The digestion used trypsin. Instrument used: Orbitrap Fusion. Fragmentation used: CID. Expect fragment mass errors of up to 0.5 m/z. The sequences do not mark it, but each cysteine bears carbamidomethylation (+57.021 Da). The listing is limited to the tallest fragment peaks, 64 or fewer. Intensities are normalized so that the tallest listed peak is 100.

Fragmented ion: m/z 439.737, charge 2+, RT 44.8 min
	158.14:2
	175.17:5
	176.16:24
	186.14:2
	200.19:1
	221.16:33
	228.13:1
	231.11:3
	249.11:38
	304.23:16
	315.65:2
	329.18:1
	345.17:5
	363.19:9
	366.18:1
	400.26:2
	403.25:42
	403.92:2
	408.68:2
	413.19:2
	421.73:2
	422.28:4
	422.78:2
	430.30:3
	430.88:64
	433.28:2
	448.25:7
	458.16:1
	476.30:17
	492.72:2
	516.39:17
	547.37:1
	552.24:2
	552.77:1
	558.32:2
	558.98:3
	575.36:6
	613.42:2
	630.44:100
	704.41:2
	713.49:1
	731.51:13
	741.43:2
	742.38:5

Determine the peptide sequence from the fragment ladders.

Since the precursor at m/z 439.737 has charge 2+, its neutral mass is 877.459 Da.

y ions read from the C-terminal end; the starting point is water plus a proton (19.018):
y1 175.17: +156.15 = R
y2 304.23: +129.06 = E
y3 403.25: +99.02 = V
y4 516.39: +113.14 = L/I
y5 630.44: +114.05 = N
y6 731.51: +101.07 = T
What remains between the final y ion and the whole peptide (MH+)? 146.96 = F

Reading the b ions from the N-terminus, with a proton (1.007) as the start:
b2 249.11: +248.10 = perhaps F + T, or M(+15.99) + T (order unknown)
b3 363.19: +114.08 = N
b4 476.30: +113.11 = L/I
b5 575.36: +99.06 = V
b6 704.41: +129.05 = E
Subtract the last b ion from the whole peptide (MH+, less water): 156.05 = R

The spectrum matches FTNLVER, whose calculated mass is 877.466 Da. The mass differences alone cannot distinguish L from I.

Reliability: 99%
Fragment ions:
| m/z | ion |
|---|---|
| 175.17 | y1 |
| 304.23 | y2 |
| 403.25 | y3 |
| 516.39 | y4 |
| 630.44 | y5 |
| 315.65 | y5^2+ |
| 731.51 | y6 |
| 249.11 | b2 |
| 363.19 | b3 |
| 476.30 | b4 |
| 575.36 | b5 |
| 704.41 | b6 |
| 158.14 | y1-NH3 |
| 231.11 | b2-H2O |
| 345.17 | b3-H2O |
| 221.16 | a2 |
| 448.25 | a4 |
| 430.88 | parent-H2O^2+ |